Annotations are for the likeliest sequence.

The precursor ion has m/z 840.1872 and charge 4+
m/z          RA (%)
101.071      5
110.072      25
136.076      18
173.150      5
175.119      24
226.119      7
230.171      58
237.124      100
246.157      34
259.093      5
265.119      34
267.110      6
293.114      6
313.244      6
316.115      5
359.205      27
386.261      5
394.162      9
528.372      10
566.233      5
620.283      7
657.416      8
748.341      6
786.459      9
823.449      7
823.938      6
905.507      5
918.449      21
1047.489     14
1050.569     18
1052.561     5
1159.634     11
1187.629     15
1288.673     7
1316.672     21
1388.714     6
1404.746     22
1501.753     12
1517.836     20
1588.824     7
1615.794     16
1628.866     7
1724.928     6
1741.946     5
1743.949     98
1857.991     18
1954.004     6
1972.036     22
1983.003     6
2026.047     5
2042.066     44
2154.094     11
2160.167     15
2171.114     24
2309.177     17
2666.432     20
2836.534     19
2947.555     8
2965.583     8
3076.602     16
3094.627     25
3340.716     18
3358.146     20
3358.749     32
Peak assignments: Imm-Q = 101.071; Imm-H = 110.072; Imm-Y = 136.076; y1 = 175.119; int PQ = 226.119; cleaved tag = 230.171; a2 = 237.124; y2 = 246.157; int EE = 259.093; b2 = 265.119; int HE = 267.110; int YE = 293.114; int EEG = 316.115; b3 = 394.162; int GLK(tmt) = 528.372; y5 = 620.283; int EGLK(tmt) = 657.416; y6 = 748.341; y12^2+ = 823.449; y8 = 918.449; y9 = 1047.489; b7 = 1050.569; a8 = 1159.634; b8 = 1187.629; a9 = 1288.673; b9 = 1316.672; y10 = 1404.746; b11 = 1501.753; y11 = 1517.836; b12 = 1615.794; y13-H2O = 1724.928; b15 = 1954.004; y16 = 2042.066; y17-NH3 = 2154.094; y17 = 2171.114; y22-NH3 = 2947.555; y23-NH3 = 3076.602
Matches:
* TYEEGLK(tmt)HEANNPQLK(tmt)EGLQNMEAR [confident]
PTMs: a TMT 6/10/11-plex tag on K7 and a TMT 6/10/11-plex tag on K16
Calculated monoisotopic mass: 3356.7189 Da
From protein: Stress-induced-phosphoprotein 1 (STIP1, P31948)
Residues: 94-118
Taxon: Homo sapiens
Measured neutral mass: 3356.720 Da
Residues the ladder does not order: T1-Y2, E4-K7, A10-N11, G18-L19, N21-E23

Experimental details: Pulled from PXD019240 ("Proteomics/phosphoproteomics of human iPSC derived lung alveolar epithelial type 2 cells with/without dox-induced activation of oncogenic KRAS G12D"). The origin of the sample is Homo sapiens. Sample conditions: strain: iPSC line with NKX2-1 GFP and SFTPC tdTomato reporters; material: iPSC-derived alveolar epithelial type 2 cells; genotype: doxycycline-inducible KRAS G12D in AAVS1; extract: whole proteome; tmt mix: doxycycline vs vehicle. The proteins were cleaved with trypsin. For these measurements the instrument was Q Exactive HF-X. Note that fragments of known charge are reported as if singly charged.